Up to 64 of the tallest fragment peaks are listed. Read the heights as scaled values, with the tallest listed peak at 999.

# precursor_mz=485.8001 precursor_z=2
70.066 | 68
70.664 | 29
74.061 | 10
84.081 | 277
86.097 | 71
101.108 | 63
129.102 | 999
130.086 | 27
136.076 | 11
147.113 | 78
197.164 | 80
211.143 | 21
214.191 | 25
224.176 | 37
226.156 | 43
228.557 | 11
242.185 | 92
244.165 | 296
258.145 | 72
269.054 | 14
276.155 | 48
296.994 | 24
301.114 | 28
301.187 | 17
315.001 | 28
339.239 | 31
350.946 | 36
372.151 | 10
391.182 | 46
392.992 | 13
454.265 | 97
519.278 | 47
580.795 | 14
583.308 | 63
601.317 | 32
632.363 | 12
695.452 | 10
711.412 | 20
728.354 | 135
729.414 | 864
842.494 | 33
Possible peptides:
1. KIPLKDEK	confident
PTMs: none
Elemental formula: C44H79N11O13
Calculated mass: 969.5859 Da
Error: -0.2 ppm
From protein: Tetratricopeptide repeat protein (SAMN05444388_109159, A0A1M5S7X6)
Residues: 144-151
Taxon: Flavobacterium johnsoniae
Neutral mass: 969.586 Da
Residues whose order the peaks leave open: none
Fragment ions: imm(P) (70.066), imm(K-NH3) (84.081), imm(L/I) (86.097), a1 (101.108), y1-H2O (129.102), y1-NH3 (130.086), y1 (147.113), int. IP (211.143), a2 (214.191), b2-H2O (224.176), b2 (242.185), y2-H2O (258.145), y2 (276.155), b3 (339.239), y3 (391.182), int. PLKD (454.265), y4 (519.278), int. PLKDE (583.308), y5 (632.363), b6 (695.452), y6 (729.414), y7 (842.494)

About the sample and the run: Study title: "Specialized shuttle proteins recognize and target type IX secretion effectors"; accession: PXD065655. Derived from Flavobacterium johnsoniae. Conditions of this sample: strain: CJ1827 (streptomycin-resistant derivative of ATCC 17061); material: cell lysate; medium: Casitone Yeast Extract (CYE); extract: anti-GFP co-immunoprecipitation after DSSO cross-linking. Protein cleavage by trypsin. Measurements were performed with Q Exactive Plus as the instrument. Peaks come from MaxQuant's processed lists, in which most multiply charged fragments are given as 1+.